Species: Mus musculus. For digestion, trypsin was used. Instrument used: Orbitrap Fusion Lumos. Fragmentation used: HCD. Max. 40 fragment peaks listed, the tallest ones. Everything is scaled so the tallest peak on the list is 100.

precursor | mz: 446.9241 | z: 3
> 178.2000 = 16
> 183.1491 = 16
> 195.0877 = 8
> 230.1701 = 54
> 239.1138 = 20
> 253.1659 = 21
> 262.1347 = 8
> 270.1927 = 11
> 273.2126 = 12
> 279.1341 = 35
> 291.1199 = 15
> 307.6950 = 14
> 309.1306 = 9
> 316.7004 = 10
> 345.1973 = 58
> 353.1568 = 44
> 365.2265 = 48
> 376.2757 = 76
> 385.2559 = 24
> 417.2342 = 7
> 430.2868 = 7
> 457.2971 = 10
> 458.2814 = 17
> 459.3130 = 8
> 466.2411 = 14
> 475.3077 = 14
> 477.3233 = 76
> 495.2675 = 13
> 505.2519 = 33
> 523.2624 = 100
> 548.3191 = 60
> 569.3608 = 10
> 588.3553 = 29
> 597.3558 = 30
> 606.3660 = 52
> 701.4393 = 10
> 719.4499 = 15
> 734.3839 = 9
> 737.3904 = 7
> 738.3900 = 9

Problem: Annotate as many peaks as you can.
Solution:
  230.1701 cleaved tag
  239.1138 b2
  262.1347 b5 2+
  353.1568 b3
  376.2757 y1
  459.3130 y2-H2O
  466.2411 b4
  477.3233 y2
  495.2675 a5
  505.2519 b5-H2O
  523.2624 b5
  588.3553 y3-H2O
  606.3660 y3
  701.4393 y4-H2O
  719.4499 y4

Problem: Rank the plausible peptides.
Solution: HTNLGPLETK[+229.1629]
Confidence: 99%

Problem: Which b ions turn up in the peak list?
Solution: b2, b3, b4 and b5.